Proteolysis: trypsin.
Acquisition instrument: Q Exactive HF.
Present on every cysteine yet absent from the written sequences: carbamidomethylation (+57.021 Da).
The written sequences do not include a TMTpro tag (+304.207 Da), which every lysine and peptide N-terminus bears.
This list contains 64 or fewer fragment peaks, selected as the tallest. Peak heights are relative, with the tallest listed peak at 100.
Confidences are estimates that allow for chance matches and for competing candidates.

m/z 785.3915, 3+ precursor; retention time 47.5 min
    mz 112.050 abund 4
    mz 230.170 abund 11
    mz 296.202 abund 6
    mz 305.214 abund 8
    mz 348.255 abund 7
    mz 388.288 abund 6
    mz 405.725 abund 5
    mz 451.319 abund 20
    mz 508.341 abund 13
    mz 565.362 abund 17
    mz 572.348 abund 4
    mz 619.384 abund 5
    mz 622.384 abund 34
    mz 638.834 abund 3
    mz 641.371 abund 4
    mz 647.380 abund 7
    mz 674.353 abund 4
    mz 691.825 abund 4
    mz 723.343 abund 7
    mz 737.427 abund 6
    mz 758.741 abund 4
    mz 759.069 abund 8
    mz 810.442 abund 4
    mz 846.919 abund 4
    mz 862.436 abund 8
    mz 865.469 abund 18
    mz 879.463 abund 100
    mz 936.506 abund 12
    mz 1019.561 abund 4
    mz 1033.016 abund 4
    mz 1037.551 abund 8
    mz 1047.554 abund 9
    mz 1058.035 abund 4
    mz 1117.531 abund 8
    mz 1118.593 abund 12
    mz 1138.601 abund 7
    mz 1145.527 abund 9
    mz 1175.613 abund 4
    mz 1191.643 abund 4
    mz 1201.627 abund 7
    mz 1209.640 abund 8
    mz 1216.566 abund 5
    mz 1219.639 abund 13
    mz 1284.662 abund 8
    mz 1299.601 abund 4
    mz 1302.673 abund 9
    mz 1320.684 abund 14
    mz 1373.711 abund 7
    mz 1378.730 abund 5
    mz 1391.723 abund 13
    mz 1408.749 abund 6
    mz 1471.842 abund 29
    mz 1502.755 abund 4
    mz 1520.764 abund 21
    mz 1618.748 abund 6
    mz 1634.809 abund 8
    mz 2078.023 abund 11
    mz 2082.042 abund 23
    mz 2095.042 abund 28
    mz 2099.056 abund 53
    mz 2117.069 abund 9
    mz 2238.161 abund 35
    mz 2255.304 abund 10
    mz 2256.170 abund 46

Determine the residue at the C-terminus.
Lysine (K)

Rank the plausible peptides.
1. GREYS(ph)PAATTAENGGGK (prob. 0.99)

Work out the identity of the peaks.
{"451.319": "y1", "508.341": "y2", "565.362": "y3", "622.384": "y4", "865.469": "y6", "936.506": "y7", "1037.551": "y8", "1138.601": "y9", "1209.640": "y10", "647.380": "b3", "810.442": "b4", "405.725": "b4^2+", "1145.527": "b7", "1216.566": "b8", "1618.748": "b12", "879.463": "b5-98", "1047.554": "b7-98", "1118.593": "b8-98", "1219.639": "b9-98", "1299.601": "b9-18", "1320.684": "b10-98", "1391.723": "b11-98", "1520.764": "b12-98", "1634.809": "b13-98", "619.384": "a3", "1117.531": "a7", "305.214": "cleaved tag"}

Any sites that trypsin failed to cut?
1, located after R2.

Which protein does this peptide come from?
Sodium/potassium-transporting ATPase subunit alpha-2 (Atp1a2, P06686), residues 6 to 22.

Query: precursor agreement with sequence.
By calculation the m/z is 785.3926, which means an error of -1.4 ppm.

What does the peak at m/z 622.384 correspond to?
The ion y4 accounts for m/z 622.384: the last 4 residues (GGGK), charge 1+.